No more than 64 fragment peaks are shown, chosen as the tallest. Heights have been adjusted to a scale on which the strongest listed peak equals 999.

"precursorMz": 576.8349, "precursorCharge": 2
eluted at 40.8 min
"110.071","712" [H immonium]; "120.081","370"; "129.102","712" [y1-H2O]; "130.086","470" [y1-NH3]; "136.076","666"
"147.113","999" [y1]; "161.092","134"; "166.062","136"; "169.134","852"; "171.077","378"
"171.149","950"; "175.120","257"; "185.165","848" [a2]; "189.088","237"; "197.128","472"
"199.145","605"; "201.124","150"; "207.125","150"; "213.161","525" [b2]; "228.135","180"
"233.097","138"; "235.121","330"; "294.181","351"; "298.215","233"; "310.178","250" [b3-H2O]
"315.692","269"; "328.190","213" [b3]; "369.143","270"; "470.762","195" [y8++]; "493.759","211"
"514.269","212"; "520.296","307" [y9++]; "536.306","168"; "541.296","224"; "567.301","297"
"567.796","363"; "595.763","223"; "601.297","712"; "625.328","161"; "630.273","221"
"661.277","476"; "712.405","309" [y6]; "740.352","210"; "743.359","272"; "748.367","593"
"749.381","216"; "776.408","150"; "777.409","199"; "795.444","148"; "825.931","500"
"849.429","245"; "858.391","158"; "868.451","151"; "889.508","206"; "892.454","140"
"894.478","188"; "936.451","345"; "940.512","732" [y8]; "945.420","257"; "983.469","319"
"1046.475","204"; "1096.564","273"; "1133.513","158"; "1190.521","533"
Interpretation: IVDIHELSVK (prob. 99%)
Elemental formula: C52H89N13O16
Calculated mass: 1151.6550 Da
Error: +0.2 ppm
Share of listed intensity explained: 28%
Bond coverage: 5 of 9
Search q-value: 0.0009
Species: Mus musculus
Neutral mass: 1151.655 Da
Order not shown by the fragments: H5-V9

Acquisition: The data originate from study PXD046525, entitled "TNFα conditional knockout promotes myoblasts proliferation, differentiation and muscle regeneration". The sample was sourced from Mus musculus. Conditions of this sample: material: primary myoblasts; genotype: floxed control (Tnf flox); time: 2 days differentiation; extract: cytoplasmic protein fraction. Protease used: trypsin. Setup: Orbitrap Exploris 480, HCD.